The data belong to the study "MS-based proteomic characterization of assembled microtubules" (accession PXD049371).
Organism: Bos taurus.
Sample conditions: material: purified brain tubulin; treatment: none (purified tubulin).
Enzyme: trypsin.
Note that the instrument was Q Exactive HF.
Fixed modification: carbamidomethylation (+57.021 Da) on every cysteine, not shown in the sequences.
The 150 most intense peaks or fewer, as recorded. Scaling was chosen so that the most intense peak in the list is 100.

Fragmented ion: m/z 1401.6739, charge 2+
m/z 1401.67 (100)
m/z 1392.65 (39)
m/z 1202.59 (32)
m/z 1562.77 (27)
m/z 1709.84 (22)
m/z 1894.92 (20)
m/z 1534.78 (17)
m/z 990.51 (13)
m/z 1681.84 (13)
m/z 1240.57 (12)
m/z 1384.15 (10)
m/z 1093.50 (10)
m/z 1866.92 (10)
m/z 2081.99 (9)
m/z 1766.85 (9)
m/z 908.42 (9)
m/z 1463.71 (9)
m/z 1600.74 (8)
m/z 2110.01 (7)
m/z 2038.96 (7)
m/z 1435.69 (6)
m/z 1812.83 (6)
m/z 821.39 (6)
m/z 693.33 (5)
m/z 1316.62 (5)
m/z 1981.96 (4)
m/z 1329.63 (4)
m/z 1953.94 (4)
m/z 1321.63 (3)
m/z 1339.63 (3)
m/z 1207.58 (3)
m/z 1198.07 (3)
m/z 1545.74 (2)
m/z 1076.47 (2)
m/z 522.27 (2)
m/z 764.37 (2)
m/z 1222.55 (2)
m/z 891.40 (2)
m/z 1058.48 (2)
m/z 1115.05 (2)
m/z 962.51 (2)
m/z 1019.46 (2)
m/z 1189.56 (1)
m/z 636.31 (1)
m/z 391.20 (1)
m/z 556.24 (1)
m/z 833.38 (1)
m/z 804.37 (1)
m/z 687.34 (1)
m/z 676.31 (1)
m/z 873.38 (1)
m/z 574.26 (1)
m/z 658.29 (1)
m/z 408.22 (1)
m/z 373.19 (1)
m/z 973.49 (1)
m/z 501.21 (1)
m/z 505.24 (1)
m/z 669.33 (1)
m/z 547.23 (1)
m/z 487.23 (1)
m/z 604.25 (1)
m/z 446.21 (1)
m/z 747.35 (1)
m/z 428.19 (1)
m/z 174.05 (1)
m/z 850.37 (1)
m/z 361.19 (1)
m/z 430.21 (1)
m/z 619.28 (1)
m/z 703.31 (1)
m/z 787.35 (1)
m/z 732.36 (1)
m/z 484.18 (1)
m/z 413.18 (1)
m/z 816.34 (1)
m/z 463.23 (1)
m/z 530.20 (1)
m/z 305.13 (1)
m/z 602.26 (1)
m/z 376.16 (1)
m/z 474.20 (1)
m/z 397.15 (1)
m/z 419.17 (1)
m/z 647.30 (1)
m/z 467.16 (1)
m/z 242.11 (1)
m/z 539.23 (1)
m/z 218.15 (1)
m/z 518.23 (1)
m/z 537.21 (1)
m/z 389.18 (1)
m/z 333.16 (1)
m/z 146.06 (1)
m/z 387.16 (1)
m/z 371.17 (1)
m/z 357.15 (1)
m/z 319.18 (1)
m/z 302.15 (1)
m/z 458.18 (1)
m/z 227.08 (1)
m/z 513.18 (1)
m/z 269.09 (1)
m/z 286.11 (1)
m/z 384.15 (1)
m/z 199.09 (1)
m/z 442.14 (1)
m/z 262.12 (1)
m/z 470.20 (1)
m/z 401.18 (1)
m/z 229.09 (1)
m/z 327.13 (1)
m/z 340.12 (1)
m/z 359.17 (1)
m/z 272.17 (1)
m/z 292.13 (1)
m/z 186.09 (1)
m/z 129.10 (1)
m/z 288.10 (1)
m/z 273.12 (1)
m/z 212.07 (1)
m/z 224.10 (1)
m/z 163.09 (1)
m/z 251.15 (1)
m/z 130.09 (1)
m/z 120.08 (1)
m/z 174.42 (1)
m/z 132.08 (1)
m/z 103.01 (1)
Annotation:
m/z 218.15: y(2)
m/z 408.22: y(3)
m/z 522.27: y(4)
m/z 636.31: y(5)
m/z 693.33: y(6)
m/z 764.37: y(7)
m/z 821.39: y(8)
m/z 908.42: y(9)
m/z 1093.50: y(11)
m/z 1240.57: y(12)
m/z 1339.63: y(13)
m/z 1600.74: y(15)
m/z 1812.83: y(17)
m/z 1115.05: y(20)^2
m/z 1207.58: y(22)^2
m/z 1329.63: y(24)^2
m/z 242.11: b(3)
m/z 389.18: b(4)
m/z 446.21: b(5)
m/z 574.26: b(6)
m/z 687.34: b(7)
m/z 990.51: b(9)
m/z 1202.59: b(11)
m/z 1316.62: b(12)
m/z 1463.71: b(13)
m/z 732.36: b(13)^2
m/z 1562.77: b(14)
m/z 1709.84: b(15)
m/z 1766.85: b(16)
m/z 1894.92: b(17)
m/z 1981.96: b(18)
m/z 2038.96: b(19)
m/z 2110.01: b(20)
m/z 1198.07: b(23)^2
m/z 129.10: y(1)-H2O
m/z 130.09: y(1)-NH3
m/z 391.20: y(3)-NH3
m/z 505.24: y(4)-NH3
m/z 619.28: y(5)-NH3
m/z 676.31: y(6)-NH3
m/z 747.35: y(7)-NH3
m/z 804.37: y(8)-NH3
m/z 891.40: y(9)-NH3
m/z 1019.46: y(10)-NH3
m/z 1076.47: y(11)-NH3
m/z 1222.55: y(12)-H2O
m/z 1321.63: y(13)-H2O
m/z 224.10: b(3)-H2O
m/z 371.17: b(4)-H2O
m/z 428.19: b(5)-H2O
m/z 556.24: b(6)-H2O
m/z 669.33: b(7)-H2O
m/z 973.49: b(9)-NH3
m/z 1545.74: b(14)-NH3
m/z 1189.56: b(23)-NH3^2
m/z 361.19: a(4)
m/z 1534.78: a(14)
m/z 1681.84: a(15)
m/z 1866.92: a(17)
m/z 1392.65: p-H2O^2
m/z 1401.67: p^2
m/z 186.09: internal GQ
m/z 229.09: internal NN
m/z 262.12: internal NF
m/z 273.12: internal GQS
m/z 286.11: internal GNN
m/z 302.15: internal GPF
m/z 305.13: internal NW[Trp->Kynurenin]
m/z 327.13: internal PDN
m/z 333.16: internal FGQ
m/z 357.15: internal AGNN
m/z 359.17: internal GPFG
m/z 376.16: internal NW[Trp->Kynurenin]A
m/z 419.17: internal NNW[Trp->Kynurenin]
m/z 430.21: internal PFGQ
m/z 474.20: internal PDNF
m/z 120.08: Imm-F
Possible sequences:
1) SGPFGQIFRPDNFVFGQSGAGNNW[Trp->Kynurenin]AK | 0.90
Modifications: oxidation to kynurenine on W24; Molecular formula: C127H180N36O37; Monoisotopic mass: 2801.3310 Da; Precursor mass error: +0.8 ppm; Bond coverage: 21 of 25; Measured neutral mass: 2801.333 Da; Residues whose order the peaks leave open: S1-G2, F8-R9, P10-D11, A25-K26